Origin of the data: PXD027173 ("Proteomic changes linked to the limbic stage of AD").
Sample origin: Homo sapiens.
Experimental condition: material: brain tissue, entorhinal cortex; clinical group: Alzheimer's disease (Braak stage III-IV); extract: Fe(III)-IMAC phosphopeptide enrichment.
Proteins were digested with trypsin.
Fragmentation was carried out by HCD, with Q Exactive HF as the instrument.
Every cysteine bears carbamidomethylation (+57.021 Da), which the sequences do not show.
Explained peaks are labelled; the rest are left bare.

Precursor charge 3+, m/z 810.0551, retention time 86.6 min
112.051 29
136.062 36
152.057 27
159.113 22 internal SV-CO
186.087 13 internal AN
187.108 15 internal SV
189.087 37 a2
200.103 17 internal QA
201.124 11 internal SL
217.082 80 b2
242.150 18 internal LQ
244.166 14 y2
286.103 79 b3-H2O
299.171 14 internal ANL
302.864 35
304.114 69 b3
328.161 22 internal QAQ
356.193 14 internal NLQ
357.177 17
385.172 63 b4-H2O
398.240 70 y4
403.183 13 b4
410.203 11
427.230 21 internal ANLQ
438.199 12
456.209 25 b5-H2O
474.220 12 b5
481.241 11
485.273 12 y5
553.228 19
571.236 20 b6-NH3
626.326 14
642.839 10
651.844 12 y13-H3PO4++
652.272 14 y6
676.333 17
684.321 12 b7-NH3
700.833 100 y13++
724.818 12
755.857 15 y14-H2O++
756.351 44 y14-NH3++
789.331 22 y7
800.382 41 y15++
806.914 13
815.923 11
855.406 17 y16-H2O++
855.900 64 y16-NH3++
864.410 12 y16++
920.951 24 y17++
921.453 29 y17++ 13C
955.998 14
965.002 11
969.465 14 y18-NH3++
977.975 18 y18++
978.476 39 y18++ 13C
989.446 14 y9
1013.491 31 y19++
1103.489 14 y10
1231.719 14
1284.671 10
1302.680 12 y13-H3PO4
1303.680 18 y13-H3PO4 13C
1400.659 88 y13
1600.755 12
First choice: SESVANLQAQPSLNSIHS(ph)SPGPK [likely] or SESVANLQAQPSLNSIHSS(ph)PGPK [unlikely]
The peaks do not settle the modification site.
Species: Homo sapiens; Neutral mass: 2427.143 Da